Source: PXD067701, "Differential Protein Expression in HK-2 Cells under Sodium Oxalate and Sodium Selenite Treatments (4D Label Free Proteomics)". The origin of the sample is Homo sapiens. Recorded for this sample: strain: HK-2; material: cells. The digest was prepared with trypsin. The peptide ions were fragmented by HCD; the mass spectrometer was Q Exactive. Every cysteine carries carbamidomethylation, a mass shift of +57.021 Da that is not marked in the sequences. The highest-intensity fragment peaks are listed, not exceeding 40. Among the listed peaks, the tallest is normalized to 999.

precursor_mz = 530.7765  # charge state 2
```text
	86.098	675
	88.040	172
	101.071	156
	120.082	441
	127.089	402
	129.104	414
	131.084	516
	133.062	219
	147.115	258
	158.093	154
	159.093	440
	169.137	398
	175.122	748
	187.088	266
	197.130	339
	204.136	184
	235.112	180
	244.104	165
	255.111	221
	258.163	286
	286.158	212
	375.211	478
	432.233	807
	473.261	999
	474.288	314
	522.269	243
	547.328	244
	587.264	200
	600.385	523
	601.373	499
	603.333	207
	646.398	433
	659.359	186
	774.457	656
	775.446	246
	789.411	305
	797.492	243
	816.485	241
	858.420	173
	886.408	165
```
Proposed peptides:
1) DRWEWLR	high, 99%
Modifications: none | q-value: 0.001 | Termini: one end was not made by the enzyme
Peak identities: 86.098 immonium L/I, 88.040 a1, 158.093 y1-NH3, 159.093 immonium W, 175.122 y1, 255.111 b2-NH3, 473.261 y6^2, 474.288 y3, 522.269 precursor-NH3^2, 587.264 b4, 603.333 y4, 789.411 y5